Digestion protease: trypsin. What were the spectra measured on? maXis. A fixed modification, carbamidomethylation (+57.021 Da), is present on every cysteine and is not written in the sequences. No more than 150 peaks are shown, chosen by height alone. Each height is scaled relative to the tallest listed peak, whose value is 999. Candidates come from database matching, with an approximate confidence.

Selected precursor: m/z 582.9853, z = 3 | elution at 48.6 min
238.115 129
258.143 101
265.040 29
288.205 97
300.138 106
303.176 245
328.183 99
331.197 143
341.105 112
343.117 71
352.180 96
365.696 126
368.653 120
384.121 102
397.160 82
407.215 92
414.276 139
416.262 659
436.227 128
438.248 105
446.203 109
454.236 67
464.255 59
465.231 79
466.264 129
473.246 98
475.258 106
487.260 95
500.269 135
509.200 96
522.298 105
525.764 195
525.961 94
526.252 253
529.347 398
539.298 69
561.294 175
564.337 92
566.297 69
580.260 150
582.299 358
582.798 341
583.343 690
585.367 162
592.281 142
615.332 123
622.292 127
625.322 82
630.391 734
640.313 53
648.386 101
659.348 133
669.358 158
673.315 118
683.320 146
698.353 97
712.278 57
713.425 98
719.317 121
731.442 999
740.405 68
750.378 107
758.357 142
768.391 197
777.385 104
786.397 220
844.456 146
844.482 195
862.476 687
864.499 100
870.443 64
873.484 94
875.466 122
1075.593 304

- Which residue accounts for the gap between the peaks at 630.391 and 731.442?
  The two peaks differ by 101.051; this matches threonine (T), residue mass 101.048.

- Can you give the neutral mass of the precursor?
  Taking the proton mass 1.00728 off the m/z and then multiplying by 3 gives 1745.934 Da.

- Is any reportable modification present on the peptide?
  No, none.

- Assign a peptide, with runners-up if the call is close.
  SLGLETAGGVMTTLIQR (almost certain, 99%)

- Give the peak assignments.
  303.176 y2, 416.262 y3, 529.347 y4, 630.391 y5, 731.442 y6, 862.476 y7, 1075.593 y10, 258.143 b3, 500.269 b5, 786.397 b9, 713.425 y6-18, 844.482 y7-18, 615.332 y12-18^2+, 768.391 b9-18